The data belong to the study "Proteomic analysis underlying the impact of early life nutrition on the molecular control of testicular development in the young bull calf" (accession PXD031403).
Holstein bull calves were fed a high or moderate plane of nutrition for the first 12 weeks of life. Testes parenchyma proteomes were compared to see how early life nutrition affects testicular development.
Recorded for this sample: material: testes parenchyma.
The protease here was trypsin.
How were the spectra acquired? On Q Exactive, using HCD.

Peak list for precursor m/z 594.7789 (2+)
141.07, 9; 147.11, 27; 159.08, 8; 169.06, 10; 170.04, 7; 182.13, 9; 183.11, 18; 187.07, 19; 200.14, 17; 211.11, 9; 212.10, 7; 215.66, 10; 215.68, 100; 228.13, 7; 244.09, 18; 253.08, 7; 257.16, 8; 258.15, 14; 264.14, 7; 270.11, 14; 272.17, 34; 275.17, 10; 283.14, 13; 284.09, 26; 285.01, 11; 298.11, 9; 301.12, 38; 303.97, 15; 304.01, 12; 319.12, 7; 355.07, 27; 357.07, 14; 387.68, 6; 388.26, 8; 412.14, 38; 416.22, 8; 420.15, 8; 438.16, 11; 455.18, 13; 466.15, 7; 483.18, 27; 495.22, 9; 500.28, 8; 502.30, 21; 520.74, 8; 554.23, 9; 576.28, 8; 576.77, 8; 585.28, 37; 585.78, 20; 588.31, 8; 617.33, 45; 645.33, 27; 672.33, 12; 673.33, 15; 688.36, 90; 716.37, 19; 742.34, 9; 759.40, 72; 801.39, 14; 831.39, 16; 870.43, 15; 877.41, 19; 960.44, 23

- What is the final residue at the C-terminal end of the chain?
  K (lysine).

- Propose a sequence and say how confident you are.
  EGDQAADNLQK
Confidence: near certain

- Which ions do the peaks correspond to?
  147.11: y1, 159.08: a2, 169.06: b2-H2O, 187.07: b2, 257.16: y2-H2O, 258.15: y2-NH3, 275.17: y2, 284.09: b3-H2O, 301.12: int GDQ, 388.26: y3, 412.14: b4-H2O, 483.18: b5-H2O, 502.30: y4, 554.23: b6-H2O, 585.78: p-H2O^2, 617.33: y5, 688.36: y6, 759.40: y7, 870.43: y8-NH3

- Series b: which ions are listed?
  b2.

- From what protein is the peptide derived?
  Oxidation resistance protein 1 (OXR1, A5PKL1), residues 424 to 434.

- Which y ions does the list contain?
  y1, y2, y3, y4, y5, y6 and y7.